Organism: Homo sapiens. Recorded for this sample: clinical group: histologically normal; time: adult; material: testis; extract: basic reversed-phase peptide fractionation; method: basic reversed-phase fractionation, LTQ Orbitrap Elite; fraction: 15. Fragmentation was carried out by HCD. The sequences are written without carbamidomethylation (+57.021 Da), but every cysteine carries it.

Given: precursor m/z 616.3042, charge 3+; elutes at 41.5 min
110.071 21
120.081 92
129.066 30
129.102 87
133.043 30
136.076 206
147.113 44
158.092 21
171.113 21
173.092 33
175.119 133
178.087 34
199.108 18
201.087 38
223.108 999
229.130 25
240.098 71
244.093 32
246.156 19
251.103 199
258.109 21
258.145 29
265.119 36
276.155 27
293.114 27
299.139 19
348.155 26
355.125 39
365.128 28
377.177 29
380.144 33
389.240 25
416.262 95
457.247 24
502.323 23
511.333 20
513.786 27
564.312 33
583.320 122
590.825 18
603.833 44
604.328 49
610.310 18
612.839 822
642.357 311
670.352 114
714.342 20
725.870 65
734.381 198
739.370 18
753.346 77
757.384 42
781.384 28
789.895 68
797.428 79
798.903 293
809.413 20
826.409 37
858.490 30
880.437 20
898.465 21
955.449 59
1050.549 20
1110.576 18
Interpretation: SYEQDPTLRDPEAVAR
Reliability: 0.99
Modified residues: none
Precursor error: +2.7 ppm
Explained intensity: 80%
Precursor neutral mass: 1845.891 Da
Residues whose order the peaks leave open: P11-E12, A13-V14
Annotation: 223.108 a2; 612.839 y11 2+; 642.357 y6; 798.903 y14 2+; 136.076 imm(Y); 251.103 b2; 734.381 y13 2+; 175.119 y1; 583.320 internal PTLRD; 670.352 y12 2+; 416.262 y4; 240.098 internal EQ-H2O; 789.895 y14-H2O 2+; 725.870 y13-NH3 2+; 604.328 y11-NH3 2+; 603.833 y11-H2O 2+; 757.384 y7; 201.087 internal EA; 265.119 internal YE-CO; 380.144 b3; 564.312 y10 2+; 173.092 internal EA-CO; 244.093 internal QD; 513.786 y9 2+; 293.114 internal YE; 229.130 y2-NH3; 457.247 y8 2+; 171.113 internal AV; 258.109 internal EQ; 158.092 y1-NH3; 880.437 y15 2+; 246.156 y2; 739.370 y7-H2O; 199.108 internal PT